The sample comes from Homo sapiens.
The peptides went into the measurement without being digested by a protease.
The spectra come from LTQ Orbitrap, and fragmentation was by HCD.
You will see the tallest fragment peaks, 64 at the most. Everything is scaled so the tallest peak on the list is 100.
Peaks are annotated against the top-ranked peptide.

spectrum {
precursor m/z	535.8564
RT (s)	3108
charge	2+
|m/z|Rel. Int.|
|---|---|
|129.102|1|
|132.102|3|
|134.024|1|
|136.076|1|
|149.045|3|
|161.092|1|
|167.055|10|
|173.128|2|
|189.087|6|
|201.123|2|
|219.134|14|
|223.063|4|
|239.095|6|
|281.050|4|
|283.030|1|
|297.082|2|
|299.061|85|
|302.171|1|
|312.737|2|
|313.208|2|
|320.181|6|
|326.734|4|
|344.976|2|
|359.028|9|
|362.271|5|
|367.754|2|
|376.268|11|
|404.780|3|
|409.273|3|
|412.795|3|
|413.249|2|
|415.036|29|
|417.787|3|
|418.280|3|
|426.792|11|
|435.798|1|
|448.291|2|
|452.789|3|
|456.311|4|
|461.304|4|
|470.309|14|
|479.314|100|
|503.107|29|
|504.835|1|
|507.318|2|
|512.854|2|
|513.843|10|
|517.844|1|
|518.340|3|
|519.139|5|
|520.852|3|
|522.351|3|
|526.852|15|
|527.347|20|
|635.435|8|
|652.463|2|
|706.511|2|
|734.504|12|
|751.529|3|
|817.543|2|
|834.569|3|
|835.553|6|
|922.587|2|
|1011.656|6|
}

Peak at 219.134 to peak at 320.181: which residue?
The gap comes to 101.047. The residue that fits is threonine (T), residue mass 101.048.

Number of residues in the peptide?
Number of residues: 9.

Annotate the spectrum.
[(132.102, "y1"), (219.134, "y2"), (320.181, "y3"), (313.208, "b2"), (652.463, "b5"), (326.734, "b5 2+"), (751.529, "b6"), (376.268, "b6 2+"), (426.792, "b7 2+"), (470.309, "b8 2+"), (201.123, "y2-H2O"), (302.171, "y3-H2O"), (522.351, "b4-NH3"), (635.435, "b5-NH3"), (734.504, "b6-NH3"), (367.754, "b6-NH3 2+"), (834.569, "b7-H2O"), (835.553, "b7-NH3"), (417.787, "b7-H2O 2+"), (418.280, "b7-NH3 2+"), (922.587, "b8-NH3"), (461.304, "b8-H2O 2+"), (526.852, "precursor-H2O 2+"), (527.347, "precursor-NH3 2+")]

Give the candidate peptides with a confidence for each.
{"RRLLLVTSL": 0.99}